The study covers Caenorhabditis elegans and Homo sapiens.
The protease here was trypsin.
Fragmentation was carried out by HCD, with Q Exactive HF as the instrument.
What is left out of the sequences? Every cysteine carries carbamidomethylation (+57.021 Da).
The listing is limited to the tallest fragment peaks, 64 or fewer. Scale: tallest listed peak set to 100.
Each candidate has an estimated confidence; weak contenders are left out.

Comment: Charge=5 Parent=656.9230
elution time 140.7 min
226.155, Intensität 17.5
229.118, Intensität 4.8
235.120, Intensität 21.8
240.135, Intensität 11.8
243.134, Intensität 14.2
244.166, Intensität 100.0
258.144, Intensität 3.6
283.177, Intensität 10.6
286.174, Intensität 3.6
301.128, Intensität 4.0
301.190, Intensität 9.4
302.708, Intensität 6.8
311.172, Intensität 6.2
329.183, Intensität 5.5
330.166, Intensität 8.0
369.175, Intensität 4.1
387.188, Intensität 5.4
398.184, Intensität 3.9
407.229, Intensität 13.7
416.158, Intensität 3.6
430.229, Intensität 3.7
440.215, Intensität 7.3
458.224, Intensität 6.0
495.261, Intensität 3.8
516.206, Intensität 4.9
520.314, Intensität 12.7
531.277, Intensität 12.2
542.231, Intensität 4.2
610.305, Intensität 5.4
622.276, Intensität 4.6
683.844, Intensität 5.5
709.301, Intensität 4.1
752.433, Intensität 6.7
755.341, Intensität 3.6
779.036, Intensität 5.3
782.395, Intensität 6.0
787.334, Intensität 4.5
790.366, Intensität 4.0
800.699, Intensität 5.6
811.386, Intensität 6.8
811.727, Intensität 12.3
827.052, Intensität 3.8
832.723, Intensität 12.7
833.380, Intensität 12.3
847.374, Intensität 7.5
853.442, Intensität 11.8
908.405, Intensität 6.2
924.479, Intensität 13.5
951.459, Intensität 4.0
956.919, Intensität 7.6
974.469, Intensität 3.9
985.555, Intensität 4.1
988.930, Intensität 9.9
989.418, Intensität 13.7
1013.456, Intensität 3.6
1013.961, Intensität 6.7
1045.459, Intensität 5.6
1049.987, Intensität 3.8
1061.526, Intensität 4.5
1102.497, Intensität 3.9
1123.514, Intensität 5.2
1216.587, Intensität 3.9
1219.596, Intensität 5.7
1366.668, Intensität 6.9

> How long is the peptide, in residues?
29 amino acid residues.

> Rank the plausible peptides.
* TIAGSLELPHYSHM[Oxidation]DFVFGTHAAFDLYPK [99%]

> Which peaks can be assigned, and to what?
244.17: y2+
407.23: y3+
520.31: y4+
782.40: y6+
853.44: y7+
924.48: y8+
1061.53: y9+
531.28: y9++
1219.60: y11+
610.31: y11++
1366.67: y12+
683.84: y12++
1049.99: y18++
832.72: y21+++
286.17: b3+
430.23: b5+
908.41: b16++
226.16: y2-H2O+
229.12: internal DL
235.12: internal PH
240.14: internal GSL-H2O
243.13: internal LE
258.14: internal GSL
301.13: internal HY
329.18: internal IAGS
330.17: internal SLE
387.19: internal GSLE

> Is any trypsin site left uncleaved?
Zero.

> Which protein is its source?
Lipase (lipl-7, O17766, Caenorhabditis elegans), residues 357 to 385.